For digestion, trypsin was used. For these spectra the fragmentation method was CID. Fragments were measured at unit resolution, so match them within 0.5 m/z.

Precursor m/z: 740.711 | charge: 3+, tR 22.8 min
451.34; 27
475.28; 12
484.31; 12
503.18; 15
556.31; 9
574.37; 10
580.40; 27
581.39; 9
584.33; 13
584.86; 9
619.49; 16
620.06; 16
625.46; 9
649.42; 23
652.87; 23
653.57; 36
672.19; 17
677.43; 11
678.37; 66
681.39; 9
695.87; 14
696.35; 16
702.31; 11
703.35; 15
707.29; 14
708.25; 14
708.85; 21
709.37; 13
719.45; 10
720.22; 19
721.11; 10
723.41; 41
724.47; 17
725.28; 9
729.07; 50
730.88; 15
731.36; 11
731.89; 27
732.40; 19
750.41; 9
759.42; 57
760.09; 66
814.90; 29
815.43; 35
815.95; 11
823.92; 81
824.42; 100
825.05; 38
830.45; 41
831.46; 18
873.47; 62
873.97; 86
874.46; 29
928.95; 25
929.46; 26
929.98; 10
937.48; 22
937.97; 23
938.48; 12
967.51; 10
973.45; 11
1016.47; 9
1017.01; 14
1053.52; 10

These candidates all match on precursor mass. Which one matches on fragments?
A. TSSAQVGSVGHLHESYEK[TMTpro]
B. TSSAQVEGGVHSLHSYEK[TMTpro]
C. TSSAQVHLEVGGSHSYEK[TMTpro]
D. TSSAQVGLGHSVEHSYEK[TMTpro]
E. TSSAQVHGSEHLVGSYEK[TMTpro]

Option B: TSSAQVEGGVHSLHSYEK[TMTpro]. Count of matched b and y ions: 13 for A, 21 for B, 16 for C, 14 for D and 11 for E.

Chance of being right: 99%
Explained peaks:
451.34  y1
475.28  b5
556.31  b6-H2O
574.37  b6
580.40  y2
581.39  y2 M+1
678.37  y16^3
695.87  b14^2
702.31  y9^2
703.35  b7
759.42  y11^2
824.42  y12^2
830.45  y4
831.46  y4 M+1
873.47  y13^2
937.48  y14^2
967.51  y5
1016.47  y16^2
1053.52  b11